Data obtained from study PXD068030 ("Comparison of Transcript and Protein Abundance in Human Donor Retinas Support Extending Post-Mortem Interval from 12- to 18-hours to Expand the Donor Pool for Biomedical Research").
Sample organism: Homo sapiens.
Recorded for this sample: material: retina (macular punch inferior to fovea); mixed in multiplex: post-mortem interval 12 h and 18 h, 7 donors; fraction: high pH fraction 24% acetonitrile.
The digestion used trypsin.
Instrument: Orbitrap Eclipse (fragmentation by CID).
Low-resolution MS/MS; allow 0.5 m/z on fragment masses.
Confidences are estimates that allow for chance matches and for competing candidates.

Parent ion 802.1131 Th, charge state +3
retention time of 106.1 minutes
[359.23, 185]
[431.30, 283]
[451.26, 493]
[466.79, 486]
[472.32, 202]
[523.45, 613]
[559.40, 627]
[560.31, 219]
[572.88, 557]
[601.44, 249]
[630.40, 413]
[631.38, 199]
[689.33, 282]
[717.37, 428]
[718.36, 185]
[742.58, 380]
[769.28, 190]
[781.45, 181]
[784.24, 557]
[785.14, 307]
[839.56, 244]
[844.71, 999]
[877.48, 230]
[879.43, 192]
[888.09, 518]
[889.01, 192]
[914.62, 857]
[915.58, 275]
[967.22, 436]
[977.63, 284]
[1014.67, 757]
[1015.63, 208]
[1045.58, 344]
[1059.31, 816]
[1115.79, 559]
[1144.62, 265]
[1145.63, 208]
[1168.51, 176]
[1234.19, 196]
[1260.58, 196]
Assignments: 359.23 y3+; 472.32 y4+; 559.40 y5+; 630.40 y6+; 717.37 y7+; 1260.58 y12+; 431.30 b6++; 1045.58 b8+; 523.45 b8++; 1144.62 b9+; 601.44 b10++; 844.71 b14++; 888.09 b15++; 967.22 b17++; 1059.31 b19++; 1115.79 b20++; 914.62 b16-H2O++; 1014.67 b18-H2O++; 879.43 b15-H2O++ or b15-NH3++; 560.31 y5+ isotope; 631.38 y6+ isotope; 718.36 y7+ isotope; 1145.63 b9+ isotope
Candidate peptides:
1. [TMTpro]-TAAELAAIVGEDELSASLALR (probable, 90%)
PTMs: a TMTpro tag on the N-terminus; Molecular formula: C98[13C]7H179N25[15N]2O36; Calculated monoisotopic mass: 2403.3182 Da; Bond coverage: 11 of 20; Organism: Homo sapiens; Measured neutral mass: 2403.317 Da